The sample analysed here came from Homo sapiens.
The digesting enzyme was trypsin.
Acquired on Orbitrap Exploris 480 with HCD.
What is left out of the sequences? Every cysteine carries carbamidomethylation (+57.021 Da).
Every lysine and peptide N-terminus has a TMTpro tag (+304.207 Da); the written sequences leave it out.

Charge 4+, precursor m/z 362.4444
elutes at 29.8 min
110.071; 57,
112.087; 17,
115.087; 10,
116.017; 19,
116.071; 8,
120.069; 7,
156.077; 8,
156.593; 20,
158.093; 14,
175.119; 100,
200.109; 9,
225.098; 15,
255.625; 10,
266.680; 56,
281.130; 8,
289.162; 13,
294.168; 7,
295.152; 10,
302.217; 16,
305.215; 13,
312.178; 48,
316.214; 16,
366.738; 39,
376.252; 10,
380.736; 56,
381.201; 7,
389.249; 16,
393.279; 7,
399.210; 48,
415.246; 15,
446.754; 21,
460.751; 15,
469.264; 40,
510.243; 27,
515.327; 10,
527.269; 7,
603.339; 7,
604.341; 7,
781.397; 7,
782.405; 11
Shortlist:
* ARVECQSHR	0.99
Modifications: only the fixed ones | Monoisotopic mass: 1445.7482 Da | Precursor mass error: +0.2 ppm | Bond coverage: 8 of 8 | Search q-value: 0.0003 | Measured neutral mass: 1445.748 Da
Marked peaks: 110.07 -> imm H | 112.09 -> imm R-17 | 156.59 -> y_2^2 | 158.09 -> y_1-17 | 175.12 -> y_1 | 200.11 -> y_3^2 | 225.10 -> internal-SH | 255.63 -> y_4-17^2 | 266.68 -> b_2^2 | 294.17 -> y_2-18 | 295.15 -> y_2-17 | 305.22 -> whole tag | 312.18 -> y_2 | 316.21 -> b_3^2 | 376.25 -> b_1 | 380.74 -> b_4^2 | 381.20 -> y_3-18 | 399.21 -> y_3 | 460.75 -> b_5^2 | 510.24 -> y_4-17 | 515.33 -> b_2-17 | 527.27 -> y_4